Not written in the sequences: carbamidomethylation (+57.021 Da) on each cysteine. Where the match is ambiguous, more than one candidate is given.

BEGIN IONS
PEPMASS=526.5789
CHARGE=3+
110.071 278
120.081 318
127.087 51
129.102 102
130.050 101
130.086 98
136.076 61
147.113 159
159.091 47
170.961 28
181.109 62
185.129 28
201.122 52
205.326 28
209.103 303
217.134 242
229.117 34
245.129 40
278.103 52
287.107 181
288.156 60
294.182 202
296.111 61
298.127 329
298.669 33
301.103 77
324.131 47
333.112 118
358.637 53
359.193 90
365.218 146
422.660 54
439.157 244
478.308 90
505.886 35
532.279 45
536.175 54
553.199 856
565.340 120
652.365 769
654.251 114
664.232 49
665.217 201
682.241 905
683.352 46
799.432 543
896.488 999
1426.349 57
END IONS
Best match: HADDNEPFSSLAFK, probability 99%
Calculated monoisotopic mass: 1576.7158 Da | Precursor mass error: -0.6 ppm | Matched intensity: 85% | Species: Pseudomonas aeruginosa | Precursor neutral mass: 1576.715 Da
Peak identities: 147.113 y1, 294.182 y2, 365.218 y3, 478.308 y4, 565.340 y5, 652.365 y6, 799.432 y7, 896.488 y8, 209.103 b2, 324.131 b3, 439.157 b4, 553.199 b5, 682.241 b6, 129.102 y1-H2O, 130.086 y1-NH3, 536.175 b5-NH3, 664.232 b6-H2O, 665.217 b6-NH3, 333.112 b6-NH3++, 181.109 a2, 654.251 a6, 185.129 LA internal, 201.122 SL internal, 217.134 PF-CO internal, 245.129 PF internal, 288.156 SSL internal, 359.193 SSLA internal, 532.279 PFSSL internal, 110.071 H immonium, 120.081 F immonium

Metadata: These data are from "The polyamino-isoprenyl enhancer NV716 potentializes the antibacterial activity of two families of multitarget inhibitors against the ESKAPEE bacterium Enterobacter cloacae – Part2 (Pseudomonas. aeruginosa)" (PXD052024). The biological source of the sample is Pseudomonas aeruginosa BWHPSA046. Sample conditions: strain: PAO1; material: total cell lysate; extract: streptavidin enrichment of desthiobiotin-clicked proteins. Digestion of the proteins employed trypsin. What were the spectra measured on? Q Exactive Plus. Charge deconvolution was applied to those fragments whose charge was readable.